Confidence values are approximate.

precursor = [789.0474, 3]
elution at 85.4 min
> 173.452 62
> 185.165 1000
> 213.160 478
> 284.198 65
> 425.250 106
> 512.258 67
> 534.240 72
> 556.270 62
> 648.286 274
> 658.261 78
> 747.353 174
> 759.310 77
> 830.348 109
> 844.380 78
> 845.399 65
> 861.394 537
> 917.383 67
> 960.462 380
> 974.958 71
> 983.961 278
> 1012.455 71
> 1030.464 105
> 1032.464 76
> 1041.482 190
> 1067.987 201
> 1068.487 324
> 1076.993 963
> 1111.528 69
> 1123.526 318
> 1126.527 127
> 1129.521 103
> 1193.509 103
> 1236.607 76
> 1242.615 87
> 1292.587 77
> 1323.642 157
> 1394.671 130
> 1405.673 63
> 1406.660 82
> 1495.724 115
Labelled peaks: y(4) = 534.240; y(5) +N = 648.286; y(6) +V = 747.353; y(7) +N = 861.394; y(8) +V = 960.462; y(9) +Y = 1123.526; y(10) +L = 1236.607; y(11) +S = 1323.642; y(12) +A = 1394.671; y(13) +T = 1495.724; y(15)^2+ +GH = 845.399; y(18)^2+ +GGY = 983.961; y(19)^2+ +D = 1041.482; y(20)^2+ +A = 1076.993; y(21)^2+ +V = 1126.527; b(2) +LV = 213.160; b(3) +A = 284.198; b(12) = 1129.521; b(13) +L = 1242.615; b(14) +Y = 1405.673; y(18)-18^2+ = 974.958; y(19)-18^2+ = 1032.464; y(20)-18^2+ = 1067.987; y(20)-17^2+ = 1068.487; b(12)-18 = 1111.528; a(2) = 185.165
Call: LVADGGYGHTASLYVNVNEEEK, very high
Error: -1.3 ppm
Intensity explained: 85%
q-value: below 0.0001

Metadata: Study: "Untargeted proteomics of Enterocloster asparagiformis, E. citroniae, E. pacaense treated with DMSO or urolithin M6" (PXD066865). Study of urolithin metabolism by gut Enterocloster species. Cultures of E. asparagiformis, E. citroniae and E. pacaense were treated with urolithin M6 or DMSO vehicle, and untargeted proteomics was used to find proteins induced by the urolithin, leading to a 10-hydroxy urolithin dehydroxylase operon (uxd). Recorded for this sample: material: cell lysate; treatment: vehicle (DMSO); time: 4 h. Digestion of the proteins employed trypsin. Run on Orbitrap Fusion.